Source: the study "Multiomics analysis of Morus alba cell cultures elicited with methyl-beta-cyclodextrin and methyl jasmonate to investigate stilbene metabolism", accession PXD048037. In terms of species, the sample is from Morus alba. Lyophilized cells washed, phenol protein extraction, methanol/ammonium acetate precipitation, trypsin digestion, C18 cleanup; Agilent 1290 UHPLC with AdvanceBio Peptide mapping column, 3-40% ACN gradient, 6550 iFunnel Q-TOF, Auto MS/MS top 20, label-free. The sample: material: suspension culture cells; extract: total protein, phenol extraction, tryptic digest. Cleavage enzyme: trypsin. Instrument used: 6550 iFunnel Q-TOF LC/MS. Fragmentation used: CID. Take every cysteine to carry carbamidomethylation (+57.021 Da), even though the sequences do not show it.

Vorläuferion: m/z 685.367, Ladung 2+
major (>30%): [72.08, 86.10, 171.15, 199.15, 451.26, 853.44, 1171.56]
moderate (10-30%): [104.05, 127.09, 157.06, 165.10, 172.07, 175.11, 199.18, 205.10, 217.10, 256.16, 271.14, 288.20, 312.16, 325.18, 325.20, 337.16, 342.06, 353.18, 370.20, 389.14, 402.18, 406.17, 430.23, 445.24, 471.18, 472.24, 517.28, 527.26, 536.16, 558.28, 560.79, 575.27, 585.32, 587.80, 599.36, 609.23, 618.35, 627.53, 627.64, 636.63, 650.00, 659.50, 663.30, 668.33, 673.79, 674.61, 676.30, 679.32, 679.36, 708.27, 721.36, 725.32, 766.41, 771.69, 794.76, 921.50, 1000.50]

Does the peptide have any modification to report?
No.

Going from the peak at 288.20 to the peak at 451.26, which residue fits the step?
Difference 163.06, in line with tyrosine (Y) (residue mass 163.06).

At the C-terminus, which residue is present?
Arginine, R.

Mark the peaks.
y1 +R 175.11; y2 +L 288.20; y3 +Y 451.26; y5 +LD 679.36; y6 +S 766.41; y7 +S 853.44; y8 +F 1000.50; y10 +GN 1171.56; b2 +VV 199.15; b3 +G 256.16; b4 +N 370.20; b5 +F 517.28; b4-NH3 353.18; a2 171.15; int GN 172.07; int VGN 271.14; immonium V 72.08; immonium L/I 86.10

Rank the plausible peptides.
VVGNFSSLDYLR
ID confidence: probable
Other possibilities: none found

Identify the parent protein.
NADH-ubiquinone oxidoreductase 21kDa subunit N-terminal domain-containing protein (L484_004259, W9QWV2, Morus notabilis), residues 25 to 36.

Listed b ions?
b2, b3, b4 and b5.

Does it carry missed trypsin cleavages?
No, none.